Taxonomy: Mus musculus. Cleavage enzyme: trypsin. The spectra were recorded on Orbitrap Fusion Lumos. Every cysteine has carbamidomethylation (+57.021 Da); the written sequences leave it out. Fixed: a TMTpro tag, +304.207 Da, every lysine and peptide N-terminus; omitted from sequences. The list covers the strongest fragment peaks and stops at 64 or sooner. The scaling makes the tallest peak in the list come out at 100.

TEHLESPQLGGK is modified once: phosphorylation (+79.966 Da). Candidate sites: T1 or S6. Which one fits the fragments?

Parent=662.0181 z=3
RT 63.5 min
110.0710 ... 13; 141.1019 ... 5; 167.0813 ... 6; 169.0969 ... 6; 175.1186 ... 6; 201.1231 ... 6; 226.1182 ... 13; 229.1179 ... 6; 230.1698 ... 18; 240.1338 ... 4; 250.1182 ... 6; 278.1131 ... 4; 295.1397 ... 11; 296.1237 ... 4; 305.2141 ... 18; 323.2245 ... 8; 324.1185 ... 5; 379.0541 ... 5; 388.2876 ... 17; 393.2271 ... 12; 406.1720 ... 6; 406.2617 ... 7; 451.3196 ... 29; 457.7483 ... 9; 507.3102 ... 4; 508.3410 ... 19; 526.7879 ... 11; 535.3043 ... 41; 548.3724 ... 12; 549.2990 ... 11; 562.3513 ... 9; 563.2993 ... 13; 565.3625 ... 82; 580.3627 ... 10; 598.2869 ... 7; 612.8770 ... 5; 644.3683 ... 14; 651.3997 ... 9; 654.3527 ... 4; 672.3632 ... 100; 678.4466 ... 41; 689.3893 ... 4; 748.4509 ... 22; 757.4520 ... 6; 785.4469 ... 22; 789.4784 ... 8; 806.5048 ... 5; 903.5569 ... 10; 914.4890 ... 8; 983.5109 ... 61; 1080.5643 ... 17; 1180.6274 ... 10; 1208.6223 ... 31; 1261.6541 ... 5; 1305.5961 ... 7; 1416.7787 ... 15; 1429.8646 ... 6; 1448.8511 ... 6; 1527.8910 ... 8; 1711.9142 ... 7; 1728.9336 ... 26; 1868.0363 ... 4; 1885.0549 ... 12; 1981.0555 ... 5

The ions b2 at 535.3043, b3 at 672.3632 and b4 at 785.4469 fit S6 and not T1. Localized to S6: TEHLES[Phospho]PQLGGK.

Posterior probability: 0.99
Fragment ions: b3 (672.3632), y3 (565.3625), b6-98 (983.5109), b2 (535.3043), y4 (678.4466), b8-98 (1208.6223), y1 (451.3196), b4 (785.4469), y2 (508.3410), whole tag (305.2141), b7-98 (1080.5643), a3 (644.3683), internal PQ (226.1182), Imm-H (110.0710), b4^2+ (393.2271), y6 (903.5569), b5^2+ (457.7483), b5 (914.4890), y5-17 (789.4784), b1 (406.2617), a4 (757.4520), y5 (806.5048), b3-18 (654.3527), a2 (507.3102)